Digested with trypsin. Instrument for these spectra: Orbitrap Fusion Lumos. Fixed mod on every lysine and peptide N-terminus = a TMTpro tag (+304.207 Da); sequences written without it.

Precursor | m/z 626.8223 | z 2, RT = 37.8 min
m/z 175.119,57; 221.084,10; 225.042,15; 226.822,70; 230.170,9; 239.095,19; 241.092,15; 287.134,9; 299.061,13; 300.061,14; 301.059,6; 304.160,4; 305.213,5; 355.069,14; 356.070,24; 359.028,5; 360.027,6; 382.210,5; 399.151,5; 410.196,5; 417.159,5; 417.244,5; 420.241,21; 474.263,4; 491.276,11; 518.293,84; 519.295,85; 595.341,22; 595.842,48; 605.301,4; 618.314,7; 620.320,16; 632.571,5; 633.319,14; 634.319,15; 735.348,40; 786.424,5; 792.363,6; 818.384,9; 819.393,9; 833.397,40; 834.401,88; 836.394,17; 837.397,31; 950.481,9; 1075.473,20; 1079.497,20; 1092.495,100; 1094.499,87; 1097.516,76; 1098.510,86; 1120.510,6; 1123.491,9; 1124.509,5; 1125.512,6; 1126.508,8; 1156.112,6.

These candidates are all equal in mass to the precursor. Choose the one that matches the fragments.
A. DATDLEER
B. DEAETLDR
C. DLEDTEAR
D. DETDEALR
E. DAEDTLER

Option E: DAEDTLER.

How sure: 99%
Peaks accounted for: y1 = 175.119, y2-17 = 287.134, y2 = 304.160, intact tag = 305.213, int. AEDT = 417.159, y3 = 417.244, b1 = 420.241, b2 = 491.276, y4 = 518.293, b3 = 620.320, y5 = 633.319, b4 = 735.348, b5-18 = 818.384, b5-18 isotope = 819.393, y7 = 833.397, b5 = 836.394